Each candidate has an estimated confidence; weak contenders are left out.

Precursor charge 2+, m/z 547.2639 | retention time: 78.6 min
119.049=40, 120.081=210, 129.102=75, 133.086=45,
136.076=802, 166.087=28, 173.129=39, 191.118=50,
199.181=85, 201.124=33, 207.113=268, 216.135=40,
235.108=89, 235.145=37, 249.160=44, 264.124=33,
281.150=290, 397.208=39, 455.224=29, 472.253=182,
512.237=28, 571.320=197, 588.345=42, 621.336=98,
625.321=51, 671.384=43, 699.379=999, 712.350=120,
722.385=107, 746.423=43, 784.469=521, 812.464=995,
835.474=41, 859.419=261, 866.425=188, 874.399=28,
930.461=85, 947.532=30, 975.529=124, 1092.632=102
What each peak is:
397.21  y3 +SKY
512.24  y4 +D
625.32  y5 +L
712.35  y6 +S
859.42  y7 +F
930.46  y8 +A
235.11  b2 +YA
207.11  a2
120.08  imm F
136.08  imm Y
First choice: YAFSLDSKY, probability 99%
Molecular formula: C52H72N10O16 | Calculated monoisotopic mass: 1092.5128 Da | Error: +0.4 ppm | Share of listed intensity explained: 30% | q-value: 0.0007 | From protein: Protein TASOR 2 (TASOR2, Q5VWN6) | Residues: 753-761

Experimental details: Organism of origin: Homo sapiens. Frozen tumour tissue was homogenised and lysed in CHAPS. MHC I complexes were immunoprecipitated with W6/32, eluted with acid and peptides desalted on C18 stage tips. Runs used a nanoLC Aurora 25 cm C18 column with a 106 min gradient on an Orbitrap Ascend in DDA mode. Conditions of this sample: material: primary tumor tissue (colon); clinical group: colorectal adenocarcinoma; extract: HLA class I peptides (W6/32 immunoprecipitation). Prep note: protease digestion skipped. The spectra were recorded on Orbitrap Ascend.